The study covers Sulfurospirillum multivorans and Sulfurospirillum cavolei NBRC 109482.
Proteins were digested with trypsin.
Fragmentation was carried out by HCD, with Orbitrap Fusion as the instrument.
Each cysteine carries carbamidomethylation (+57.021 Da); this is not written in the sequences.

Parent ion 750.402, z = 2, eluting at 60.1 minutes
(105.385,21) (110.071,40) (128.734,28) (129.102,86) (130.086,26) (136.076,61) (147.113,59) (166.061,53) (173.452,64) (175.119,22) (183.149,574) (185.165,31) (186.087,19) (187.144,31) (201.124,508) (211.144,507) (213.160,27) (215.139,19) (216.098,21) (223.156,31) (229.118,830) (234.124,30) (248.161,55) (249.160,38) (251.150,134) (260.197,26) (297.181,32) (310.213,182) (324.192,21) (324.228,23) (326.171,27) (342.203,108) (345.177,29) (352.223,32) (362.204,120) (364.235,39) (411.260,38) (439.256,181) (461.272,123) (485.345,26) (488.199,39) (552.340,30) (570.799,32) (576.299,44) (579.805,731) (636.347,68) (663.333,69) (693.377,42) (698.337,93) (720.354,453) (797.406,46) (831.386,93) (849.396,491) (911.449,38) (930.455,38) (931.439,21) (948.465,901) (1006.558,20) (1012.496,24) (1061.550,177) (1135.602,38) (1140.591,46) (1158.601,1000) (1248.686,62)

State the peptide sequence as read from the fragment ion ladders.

Neutral precursor mass: 1498.789 Da, from m/z 750.402 at charge 2+.

For the y series, read from the C-terminus and start from water plus a proton (19.018):
y1 147.113: +128.095 = K
y2 248.161: +101.048 = T
y3 362.204: +114.043 = N
y4 461.272: +99.068 = V
y5 576.299: +115.027 = D
y6 663.333: +87.034 = S
y7 720.354: +57.021 = G
y8 849.396: +129.042 = E
y9 948.465: +99.069 = V
y10 1061.550: +113.085 = L/I
y11 1158.601: +97.051 = P
The last y ion falls 341.20 short of MH+, which corresponds to a gap of unknown composition

From the N-terminus, the b series, with one proton (1.007) as its origin:
b2 229.118: +228.111 = a gap that fits D + L/I, or E + V, or M + P (order open)
b3 342.203: +113.085 = L/I
b4 439.256: +97.053 = P
b5 552.340: +113.084 = L/I

These steps get as far as [228.111 Da]LPLVEGSDVNTK, leaving the gaps open. Any L could be I.

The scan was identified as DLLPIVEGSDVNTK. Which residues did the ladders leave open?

228.111 = DL (calculated 228.111)
Whole peptide: calculated 1498.788 Da, measured 1498.789.

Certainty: 0.99
What each peak is: 147.11 = y1, 248.16 = y2, 362.20 = y3, 461.27 = y4, 576.30 = y5, 663.33 = y6, 720.35 = y7, 849.40 = y8, 948.47 = y9, 1061.55 = y10, 1158.60 = y11, 579.81 = y11++, 636.35 = y12++, 229.12 = b2, 342.20 = b3, 439.26 = b4, 552.34 = b5, 129.10 = y1-H2O, 130.09 = y1-NH3, 345.18 = y3-NH3, 831.39 = y8-H2O, 930.46 = y9-H2O, 931.44 = y9-NH3, 1140.59 = y11-H2O, 570.80 = y11-H2O++, 324.19 = b3-H2O, 201.12 = a2, 411.26 = a4, 183.15 = internal LP-CO, 185.17 = internal IV-CO, 211.14 = internal LP, 213.16 = internal IV, 216.10 = internal NT, 310.21 = internal PIV, 324.23 = internal LLP
Probable co-eluting peptide: IHLEAFNTIAELK, charge 2, m/z 749.92; its peaks: 251.15 = b2, 260.20 = y2, 364.24 = b3, 1006.56 = y9, 1135.60 = y10, 1248.69 = y11